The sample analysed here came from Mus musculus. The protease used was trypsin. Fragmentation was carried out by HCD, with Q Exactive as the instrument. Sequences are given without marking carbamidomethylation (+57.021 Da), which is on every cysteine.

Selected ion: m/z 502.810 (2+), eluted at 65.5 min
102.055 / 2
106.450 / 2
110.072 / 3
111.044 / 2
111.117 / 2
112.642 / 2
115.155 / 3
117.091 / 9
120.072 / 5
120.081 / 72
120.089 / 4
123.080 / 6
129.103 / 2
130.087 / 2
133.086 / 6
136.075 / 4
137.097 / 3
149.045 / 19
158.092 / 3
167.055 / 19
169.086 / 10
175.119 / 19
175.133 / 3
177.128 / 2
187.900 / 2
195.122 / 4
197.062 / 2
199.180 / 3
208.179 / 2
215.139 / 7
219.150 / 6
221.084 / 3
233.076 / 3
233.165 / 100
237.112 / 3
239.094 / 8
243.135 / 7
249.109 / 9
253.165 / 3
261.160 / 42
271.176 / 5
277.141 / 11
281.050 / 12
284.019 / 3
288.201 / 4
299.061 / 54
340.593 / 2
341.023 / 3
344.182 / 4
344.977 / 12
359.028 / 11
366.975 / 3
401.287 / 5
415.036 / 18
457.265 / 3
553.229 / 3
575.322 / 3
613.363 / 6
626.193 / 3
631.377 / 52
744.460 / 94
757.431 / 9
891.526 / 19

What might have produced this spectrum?
LFIETLLR (99%)

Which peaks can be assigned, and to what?
175.119 y(1) | 288.201 y(2) | 401.287 y(3) | 631.377 y(5) | 744.460 y(6) | 891.526 y(7) | 261.160 b(2) | 158.092 y(1)-NH3 | 271.176 y(2)-NH3 | 613.363 y(5)-H2O | 233.165 a(2) | 215.139 internal TL | 243.135 internal IE | 344.182 internal IET | 457.265 internal IETL | 102.055 Imm-E | 120.081 Imm-F

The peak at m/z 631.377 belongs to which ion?
At m/z 631.377 the ion is y(5), which denotes the last 5 residues (ETLLR), charge 1+.